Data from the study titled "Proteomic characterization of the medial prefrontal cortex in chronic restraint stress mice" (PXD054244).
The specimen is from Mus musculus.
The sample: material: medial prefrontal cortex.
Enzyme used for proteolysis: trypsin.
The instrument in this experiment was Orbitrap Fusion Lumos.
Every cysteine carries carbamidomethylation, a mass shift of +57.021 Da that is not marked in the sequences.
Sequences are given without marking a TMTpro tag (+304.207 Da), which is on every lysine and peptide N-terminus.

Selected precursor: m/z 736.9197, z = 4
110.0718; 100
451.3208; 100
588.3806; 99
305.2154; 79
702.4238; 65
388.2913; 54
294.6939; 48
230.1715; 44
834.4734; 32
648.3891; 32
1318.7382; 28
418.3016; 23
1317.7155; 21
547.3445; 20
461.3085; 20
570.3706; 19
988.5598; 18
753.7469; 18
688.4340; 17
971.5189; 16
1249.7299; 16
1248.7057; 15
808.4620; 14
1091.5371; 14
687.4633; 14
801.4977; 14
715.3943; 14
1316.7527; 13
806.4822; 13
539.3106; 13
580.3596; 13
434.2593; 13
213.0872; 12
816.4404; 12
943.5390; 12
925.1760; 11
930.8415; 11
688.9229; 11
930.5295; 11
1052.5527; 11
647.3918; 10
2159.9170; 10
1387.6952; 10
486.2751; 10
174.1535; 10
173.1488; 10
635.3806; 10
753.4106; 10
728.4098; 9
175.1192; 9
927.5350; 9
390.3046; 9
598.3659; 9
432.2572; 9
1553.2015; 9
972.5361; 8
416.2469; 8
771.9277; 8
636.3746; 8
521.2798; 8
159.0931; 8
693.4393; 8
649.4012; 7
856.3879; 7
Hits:
* IETWHKPDLGTQENVHK [99%]
Mods: only the fixed ones; Calculated mass: 2943.6388 Da; Mass error: +3.7 ppm; Cleavages seen: 12 of 16; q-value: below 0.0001; Source protein: Phosphatidylinositol transfer protein alpha isoform (Pitpna, P53810); Residues: 112-128; Measured neutral mass: 2943.650 Da; Stretches of unproven order: P7-D8, L9-Q12
Marked peaks: imm H at 110.07, imm W at 159.09, internal PD at 213.09, y2^2 at 294.69, tag ion at 305.22, a1 at 390.30, b1 at 418.30, y1 at 451.32, b5^2 at 486.28, y6-NH3^2 at 521.28, b8^3 at 539.31, b2 at 547.34, y2-H2O at 570.37, y2 at 588.38, b3 at 648.39, b6^2 at 702.42, b13^3 at 715.39, b14^3 at 753.41, b14^3 M+1 at 753.75, y4 at 801.50, a4 at 806.48, b8^2 at 808.46, b4 at 834.47, y5 at 930.53, a5 at 943.54, b5 at 971.52